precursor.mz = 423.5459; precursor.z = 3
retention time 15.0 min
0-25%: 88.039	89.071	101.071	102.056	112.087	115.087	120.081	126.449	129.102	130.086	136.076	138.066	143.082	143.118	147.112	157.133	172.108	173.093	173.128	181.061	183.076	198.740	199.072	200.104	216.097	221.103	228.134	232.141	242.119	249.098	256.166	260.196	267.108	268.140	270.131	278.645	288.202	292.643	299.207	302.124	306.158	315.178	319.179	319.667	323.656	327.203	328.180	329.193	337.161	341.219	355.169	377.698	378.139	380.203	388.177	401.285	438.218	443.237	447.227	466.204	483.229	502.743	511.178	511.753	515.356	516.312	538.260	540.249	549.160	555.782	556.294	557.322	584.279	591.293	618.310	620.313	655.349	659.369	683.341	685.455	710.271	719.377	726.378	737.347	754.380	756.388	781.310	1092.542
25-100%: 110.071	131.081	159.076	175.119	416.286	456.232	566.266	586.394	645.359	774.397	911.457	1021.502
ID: SAAQHEEDLLR [near certain]
Chemical formula: C52H85N17O20 | Calculated mass: 1267.6157 Da | Cleavages seen: 9 of 10 | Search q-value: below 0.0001 | Species: Sordaria macrospora | Measured neutral mass: 1267.616 Da
Marked peaks: a2 (131.081), y6 (774.397), y7 2+ (456.232), y7 (911.457), b2 (159.076), y8-H2O (1021.502), Imm-H (110.071), y5 (645.359), y1 (175.119), y3 (401.285), y9 2+ (555.782), y4 (516.312), y10 2+ (591.293), internal-HE-H2O (249.098), internal-AQ (200.104), internal-AQH (337.161), Imm-Q (101.071), Imm-E (102.056), internal-HE (267.108), y6-H2O (756.388), y2 (288.202), y8-NH3 2+ (511.753), y9-H2O (1092.542), internal-AQHE (466.204), Imm-D (88.039), internal-HEED (511.178), internal-AA-CO (115.087), internal-AA (143.082), y7-H2O 2+ (447.227), Imm-R-NH3 (112.087), internal-AQ-CO (172.108)

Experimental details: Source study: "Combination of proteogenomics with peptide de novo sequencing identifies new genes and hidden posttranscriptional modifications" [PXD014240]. Sample organism: Sordaria macrospora. Experimental condition: strain: R19027 (wild type); genotype: wild type; genome: PRJNA391581; material: mycelium; time: 7 days; medium: BMM liquid medium; method: trypsin digestion, pH 8. The digestion used trypsin.